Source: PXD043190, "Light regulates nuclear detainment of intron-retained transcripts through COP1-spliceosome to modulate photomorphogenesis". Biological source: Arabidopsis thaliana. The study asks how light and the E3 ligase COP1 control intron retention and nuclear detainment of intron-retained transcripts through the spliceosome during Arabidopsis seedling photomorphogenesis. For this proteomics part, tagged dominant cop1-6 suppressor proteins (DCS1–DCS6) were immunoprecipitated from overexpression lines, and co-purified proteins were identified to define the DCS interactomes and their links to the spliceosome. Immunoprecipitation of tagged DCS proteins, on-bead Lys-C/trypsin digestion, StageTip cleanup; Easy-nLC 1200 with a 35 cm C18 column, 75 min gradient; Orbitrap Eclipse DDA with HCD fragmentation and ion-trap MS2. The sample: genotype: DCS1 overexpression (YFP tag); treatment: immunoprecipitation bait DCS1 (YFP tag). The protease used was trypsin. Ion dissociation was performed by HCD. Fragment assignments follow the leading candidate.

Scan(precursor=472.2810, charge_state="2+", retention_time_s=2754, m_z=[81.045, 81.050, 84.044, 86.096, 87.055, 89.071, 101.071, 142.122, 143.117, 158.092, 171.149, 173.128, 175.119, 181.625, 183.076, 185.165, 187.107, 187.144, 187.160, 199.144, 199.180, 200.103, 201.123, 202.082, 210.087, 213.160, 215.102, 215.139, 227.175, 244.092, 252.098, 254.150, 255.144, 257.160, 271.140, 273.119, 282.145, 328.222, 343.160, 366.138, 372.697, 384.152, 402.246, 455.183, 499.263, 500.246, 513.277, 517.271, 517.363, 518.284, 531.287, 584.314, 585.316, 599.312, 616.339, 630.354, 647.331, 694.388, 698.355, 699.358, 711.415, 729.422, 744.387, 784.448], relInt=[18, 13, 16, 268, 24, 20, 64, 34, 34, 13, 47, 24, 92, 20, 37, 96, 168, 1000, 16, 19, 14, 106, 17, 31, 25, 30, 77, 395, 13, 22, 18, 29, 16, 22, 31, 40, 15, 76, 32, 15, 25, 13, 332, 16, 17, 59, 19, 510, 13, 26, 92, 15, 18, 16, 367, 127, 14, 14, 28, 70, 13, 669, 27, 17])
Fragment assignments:
86.096 imm. L/I
158.092 y1-NH3
175.119 y1
185.165 internal-LV-CO
187.107 internal-VN(deam)-CO
187.144 a2
199.180 internal-IL-CO
213.160 internal-LV
215.102 internal-VN(deam)
215.139 b2
227.175 internal-IL
244.092 internal-N(deam)GA
257.160 y2-NH3
328.222 b3
343.160 internal-VN(deam)GA
402.246 y4
500.246 y5-NH3
517.271 y5
599.312 y6-NH3
616.339 y6
729.422 y7
Sequence: TILVN(deam)GAVR
Estimated confidence: secure, 99%
Modified residues: deamidation on N5 | Formula: C41H74N12O13 | Intensity explained: 77% | Bonds covered: 5 of 8 | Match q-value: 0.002 | Order taken from the database: T1-I2, G6-V8